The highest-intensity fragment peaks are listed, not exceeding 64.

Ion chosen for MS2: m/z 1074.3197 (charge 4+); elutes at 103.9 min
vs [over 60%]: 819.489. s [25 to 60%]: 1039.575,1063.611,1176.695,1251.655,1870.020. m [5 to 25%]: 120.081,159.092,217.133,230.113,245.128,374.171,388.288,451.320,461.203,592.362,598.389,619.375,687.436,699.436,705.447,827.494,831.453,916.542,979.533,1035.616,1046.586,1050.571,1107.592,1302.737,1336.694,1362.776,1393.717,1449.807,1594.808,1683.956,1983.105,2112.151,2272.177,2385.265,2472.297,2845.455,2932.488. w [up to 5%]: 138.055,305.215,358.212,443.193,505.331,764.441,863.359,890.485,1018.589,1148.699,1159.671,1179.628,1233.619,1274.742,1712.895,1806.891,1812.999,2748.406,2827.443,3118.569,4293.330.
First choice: [+304.2071]-SLSLNPFLWSPFESLC[+57.0215]EIGEK[+304.2071]PDPDQTFK[+304.2071]
Match confidence: almost certain, 99%
Close rivals: -
Mods: a TMTpro tag on the N-terminus, carbamidomethylation on C16, a TMTpro tag on K21 and a TMTpro tag on K29
Elemental formula: C179[13C]21H304N38[15N]6O57S
Theoretical neutral mass: 4293.2489 Da
Bonds covered: 24 of 28
Protein match: Cell division cycle protein 27 homolog (Cdc27, Q4V8A2)
Location: 141-169
Measured neutral mass: 4293.250 Da
Order not shown by the fragments: S1-L2, F12-E13, P22-D23, P24-D25
Annotated peaks: 819.489 (b5) | 1039.575 (y6) | 1176.695 (b8) | 1251.655 (y8) | 1063.611 (b7) | 1870.020 (y11) | 2845.455 (y19) | 916.542 (b6) | 1362.776 (b9) | 230.113 (QT internal) | 705.447 (b4) | 1449.807 (b10) | 217.133 (PF-CO internal) | 2272.177 (y14) | 159.092 (immonium W) | 451.320 (y1) | 592.362 (b3) | 2472.297 (y16) | 827.494 (y4) | 1683.956 (y9) | 245.128 (PF internal) | 2932.488 (y20) | 1983.105 (y12) | 598.389 (y2) | 699.436 (y3) | 1035.616 (a7) | 619.375 (GEK[+304.2071] internal) | 374.171 (PFE internal) | 2385.265 (y15) | 687.436 (b4-H2O) | 461.203 (SPFE internal) | 2112.151 (y13) | 1046.586 (b7-NH3) | 120.081 (immonium F) | 305.215 (intact tag) | 2827.443 (y19-H2O) | 3118.569 (y21) | 505.331 (b2) | 358.212 (PFL internal) | 1148.699 (a8) | 1812.999 (y10) | 2748.406 (y18) | 1159.671 (b8-NH3)

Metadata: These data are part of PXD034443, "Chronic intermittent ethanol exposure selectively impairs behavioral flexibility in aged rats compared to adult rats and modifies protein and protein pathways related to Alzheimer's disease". Sample: Rattus norvegicus. Recorded for this sample: material: hippocampus; time: young adult (8 weeks old at start); tmt mix: ethanol gavage and water gavage rats; fraction: 15. The proteins were cleaved with trypsin. Which instrument? Q Exactive HF.